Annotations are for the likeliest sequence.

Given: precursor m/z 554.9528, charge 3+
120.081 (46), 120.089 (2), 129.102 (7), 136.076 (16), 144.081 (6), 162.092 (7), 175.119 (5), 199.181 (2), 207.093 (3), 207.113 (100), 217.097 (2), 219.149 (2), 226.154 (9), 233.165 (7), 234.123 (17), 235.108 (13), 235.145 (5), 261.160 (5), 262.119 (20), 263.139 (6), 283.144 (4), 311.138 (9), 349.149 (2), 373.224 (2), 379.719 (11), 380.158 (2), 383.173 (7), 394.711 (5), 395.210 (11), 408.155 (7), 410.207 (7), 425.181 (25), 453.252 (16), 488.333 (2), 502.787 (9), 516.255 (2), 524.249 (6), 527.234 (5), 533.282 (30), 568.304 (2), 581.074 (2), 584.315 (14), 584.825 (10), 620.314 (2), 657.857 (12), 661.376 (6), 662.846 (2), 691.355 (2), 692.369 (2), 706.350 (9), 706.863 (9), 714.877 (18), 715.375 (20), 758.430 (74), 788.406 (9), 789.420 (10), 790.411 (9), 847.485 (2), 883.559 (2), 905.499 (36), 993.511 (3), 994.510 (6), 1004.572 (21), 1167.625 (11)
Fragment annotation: y1 175.119, y4 533.282, y5 661.376, y6 758.430, y6++ 379.719, y7 905.499, y7++ 453.252, y8 1004.572, y8++ 502.787, y9 1167.625, y9++ 584.315, y10++ 657.857, y11++ 714.877, y12++ 788.406, b2 235.108, b3 349.149, y4-NH3 516.255, y11-NH3++ 706.350, b2-H2O 217.097, a2 207.113, PK internal 226.154, FN-CO internal 234.123, YV-CO internal 235.145, FN internal 262.119, YV internal 263.139, FY-CO internal 283.144, FY internal 311.138, FPK internal 373.224, FYV internal 410.207, NFY internal 425.181, NFYV internal 524.249, imm. F 120.081, imm. Y 136.076, y11++ isotope 715.375
ID: SFNFYVFPKPFNR
Estimated probability: 99%
Not ruled out: none
Modified residues: none
Precursor error: +0.7 ppm
Backbone bonds with an ion: 10 of 12
Protein match: Poly(A)-specific ribonuclease PARN (PARN, O95453)
Observed mass: 1661.837 Da

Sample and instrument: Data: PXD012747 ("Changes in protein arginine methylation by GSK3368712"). Sample origin: Homo sapiens. The proteins had been digested by trypsin. How were the ions fragmented? By HCD.